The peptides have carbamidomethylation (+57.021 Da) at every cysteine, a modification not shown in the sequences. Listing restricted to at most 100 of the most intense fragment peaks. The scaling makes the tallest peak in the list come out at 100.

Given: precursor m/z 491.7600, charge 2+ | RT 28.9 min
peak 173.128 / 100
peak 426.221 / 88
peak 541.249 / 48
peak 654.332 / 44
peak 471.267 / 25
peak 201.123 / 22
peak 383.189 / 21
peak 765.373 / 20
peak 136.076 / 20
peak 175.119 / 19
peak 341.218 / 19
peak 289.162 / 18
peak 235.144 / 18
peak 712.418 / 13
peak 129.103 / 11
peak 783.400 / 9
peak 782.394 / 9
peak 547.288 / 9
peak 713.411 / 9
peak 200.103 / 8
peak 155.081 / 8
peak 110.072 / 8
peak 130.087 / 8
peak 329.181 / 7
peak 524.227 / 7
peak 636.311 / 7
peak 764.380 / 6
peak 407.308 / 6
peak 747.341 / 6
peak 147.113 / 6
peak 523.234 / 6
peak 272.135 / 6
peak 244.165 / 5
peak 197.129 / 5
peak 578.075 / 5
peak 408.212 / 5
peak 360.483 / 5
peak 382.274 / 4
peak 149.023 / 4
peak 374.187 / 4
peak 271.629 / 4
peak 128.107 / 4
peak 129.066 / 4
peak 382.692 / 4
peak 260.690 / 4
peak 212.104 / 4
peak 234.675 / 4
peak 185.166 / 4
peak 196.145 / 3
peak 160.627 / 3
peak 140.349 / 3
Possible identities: {"SLQLN[+0.9840]HNR": 0.90}
Formula: C40H67N15O14
Error: +6.4 ppm
Explained intensity: 58%
Bonds covered: 6 of 7
Protein match: Immunoglobulin superfamily containing leucine-rich repeat protein (ISLR, O14498)
Observed mass: 981.505 Da
Order not shown by the fragments: S1-L2
Peaks accounted for:
110.07 imm H
173.13 a2
175.12 y1
201.12 b2
272.14 y2-NH3
289.16 y2
329.18 b3
383.19 y6-NH3^2
408.21 y3-H2O
426.22 y3
523.23 y4-H2O
541.25 y4
654.33 y5
782.39 y6

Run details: The analysed material came from Homo sapiens. Digestion was done with trypsin. Ions fragmented via HCD.